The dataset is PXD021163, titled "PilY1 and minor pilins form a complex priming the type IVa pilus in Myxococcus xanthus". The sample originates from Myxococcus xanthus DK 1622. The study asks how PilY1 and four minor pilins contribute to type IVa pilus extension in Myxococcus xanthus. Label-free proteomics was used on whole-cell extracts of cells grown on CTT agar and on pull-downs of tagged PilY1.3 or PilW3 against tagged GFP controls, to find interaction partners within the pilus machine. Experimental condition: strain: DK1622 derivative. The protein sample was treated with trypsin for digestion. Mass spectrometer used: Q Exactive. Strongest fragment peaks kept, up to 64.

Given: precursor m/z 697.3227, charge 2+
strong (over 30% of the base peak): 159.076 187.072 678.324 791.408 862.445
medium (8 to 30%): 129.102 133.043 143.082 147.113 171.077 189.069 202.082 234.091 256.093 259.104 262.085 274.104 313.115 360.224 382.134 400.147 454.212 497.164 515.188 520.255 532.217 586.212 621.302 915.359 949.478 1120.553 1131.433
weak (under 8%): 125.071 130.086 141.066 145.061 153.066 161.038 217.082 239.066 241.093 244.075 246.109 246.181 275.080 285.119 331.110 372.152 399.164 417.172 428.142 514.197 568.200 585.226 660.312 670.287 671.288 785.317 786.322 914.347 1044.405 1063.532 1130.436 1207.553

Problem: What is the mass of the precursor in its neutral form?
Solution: 1392.631 Da, calculated as (m/z − 1.00728) × 2.

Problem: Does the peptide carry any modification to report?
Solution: Yes. On the peptide: carbamidomethylation on C11.

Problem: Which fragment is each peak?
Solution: 147.113 is y1 +K; 246.181 is y2 +V; 360.224 is y3 +N; 520.255 is y4 +C(+57.02); 621.302 is y5 +T; 678.324 is y6 +G; 791.408 is y7 +I; 862.445 is y8 +A; 949.478 is y9 +S; 187.072 is b2 +DA; 274.104 is b3 +S; 129.102 is y1-H2O; 130.086 is y1-NH3; 660.312 is y6-H2O; 256.093 is b3-H2O; 313.115 is b4-H2O; 428.142 is b5-NH3; 585.226 is b7-H2O; 586.212 is b7-NH3; 1131.433 is b12-NH3; 159.076 is a2; 246.109 is a3; 145.061 is SG internal; 202.082 is NS internal; 241.093 is SGN-H2O internal; 259.104 is SGN internal; 275.080 is C(+57.02)N internal; 133.043 is Imm-C(cam)

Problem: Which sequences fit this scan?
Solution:
* DASGNSAIGTC(+57.02)NVK - 99%
Probably co-isolated: C(+57.02)TSEEDTDC(+57.02)FK, 2+, precursor 696.26. Ions: 262.085 is b2; 454.212 is y3; 670.287 is y5; 785.317 is y6; 1130.436 is y9